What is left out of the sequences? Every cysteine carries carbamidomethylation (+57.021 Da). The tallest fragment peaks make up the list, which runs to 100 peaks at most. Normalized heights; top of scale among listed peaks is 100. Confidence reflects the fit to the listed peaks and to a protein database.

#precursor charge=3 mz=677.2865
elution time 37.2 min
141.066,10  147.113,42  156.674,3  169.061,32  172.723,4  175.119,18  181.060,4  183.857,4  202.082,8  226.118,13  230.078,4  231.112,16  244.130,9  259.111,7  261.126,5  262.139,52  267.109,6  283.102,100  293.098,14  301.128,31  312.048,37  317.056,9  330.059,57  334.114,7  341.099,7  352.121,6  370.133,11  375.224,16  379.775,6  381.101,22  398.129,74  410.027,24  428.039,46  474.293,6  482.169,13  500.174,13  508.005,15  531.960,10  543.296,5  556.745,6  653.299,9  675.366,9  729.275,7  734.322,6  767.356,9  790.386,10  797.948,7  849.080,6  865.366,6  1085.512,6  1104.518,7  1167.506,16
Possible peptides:
1. EGNDFYHEM[Oxidation]TDSNVIDK | 50%
2. EGNDFYHEM[Oxidation]TDSNVLDK | 50%
The sequence fits with Ile and with Leu.
Marked peaks (first sequence):
m/z 147.113: y1
m/z 262.139: y2
m/z 375.224: y3
m/z 474.293: y4
m/z 675.366: y6
m/z 790.386: y7
m/z 1167.506: y10
m/z 734.322: y12^2
m/z 865.366: y14^2
m/z 244.130: y2-18
m/z 169.061: b2-18
m/z 283.102: b3-18
m/z 398.129: b4-18
m/z 202.082: internal SN
m/z 230.078: internal ND
m/z 267.109: internal HE
m/z 301.128: internal YH

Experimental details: The protease here was trypsin.